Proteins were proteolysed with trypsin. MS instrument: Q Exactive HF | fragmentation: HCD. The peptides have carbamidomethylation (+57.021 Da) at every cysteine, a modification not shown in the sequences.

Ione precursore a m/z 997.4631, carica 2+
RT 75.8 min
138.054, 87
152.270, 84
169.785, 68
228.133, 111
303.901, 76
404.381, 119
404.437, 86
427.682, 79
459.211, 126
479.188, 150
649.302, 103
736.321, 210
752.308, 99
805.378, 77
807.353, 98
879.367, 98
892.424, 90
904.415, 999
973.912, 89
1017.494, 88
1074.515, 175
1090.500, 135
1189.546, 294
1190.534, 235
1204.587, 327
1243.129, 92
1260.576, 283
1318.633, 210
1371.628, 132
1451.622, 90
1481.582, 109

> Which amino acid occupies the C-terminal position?
Residue: lysine (K).

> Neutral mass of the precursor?
The m/z less the proton mass (1.00728), all multiplied by 2, is 1992.912 Da.

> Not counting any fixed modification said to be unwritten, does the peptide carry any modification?
Yes; deamidation on N8.

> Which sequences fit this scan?
LTDEFQAN(deam)GIPASGICDGK
Confidence: 99%

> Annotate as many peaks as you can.
459.211: b4, 479.188: y4, 649.302: y6, 736.321: y7, 805.378: b7, 807.353: y8, 904.415: y9, 1017.494: y10, 1074.515: y11, 1090.500: b10, 1189.546: y12, 1260.576: y13, 1371.628: y14-NH3

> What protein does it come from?
Unconventional myosin-Ia (Myo1a, O88329, Mus musculus), residues 279 to 297.